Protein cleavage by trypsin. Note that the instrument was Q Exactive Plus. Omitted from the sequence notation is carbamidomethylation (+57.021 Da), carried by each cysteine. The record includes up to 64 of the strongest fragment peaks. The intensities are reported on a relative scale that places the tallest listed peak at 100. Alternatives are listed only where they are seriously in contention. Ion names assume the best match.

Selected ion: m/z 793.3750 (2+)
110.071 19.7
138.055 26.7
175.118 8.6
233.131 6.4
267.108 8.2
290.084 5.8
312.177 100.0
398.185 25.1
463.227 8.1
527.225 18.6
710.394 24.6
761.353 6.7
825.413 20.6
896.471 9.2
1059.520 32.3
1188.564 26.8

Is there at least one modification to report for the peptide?
Yes, list oxidation on M1 and deamidation on N7.

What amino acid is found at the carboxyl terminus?
R = arginine.

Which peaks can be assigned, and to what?
175.118 y1, 312.177 y2, 710.394 y6, 825.413 y7, 1059.520 y9, 1188.564 y10, 398.185 b3, 527.225 b4, 463.227 b4-64, 233.131 a2, 267.108 internal HE, 110.071 imm. H

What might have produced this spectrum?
{"M[+15.9949]LHEYAN[+0.9840]GLLDHR": "fairly high, 90%", "MLH[+15.9949]EYAN[+0.9840]GLLDHR": "very low, 10%"}
The doubt is over which residue is modified.

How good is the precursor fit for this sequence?
The calculated m/z equals 793.3750; accordingly, the error equals 0.0 ppm.

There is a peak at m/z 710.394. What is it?
m/z 710.394 = y6; the last 6 residues (GLLDHR), charge 1+.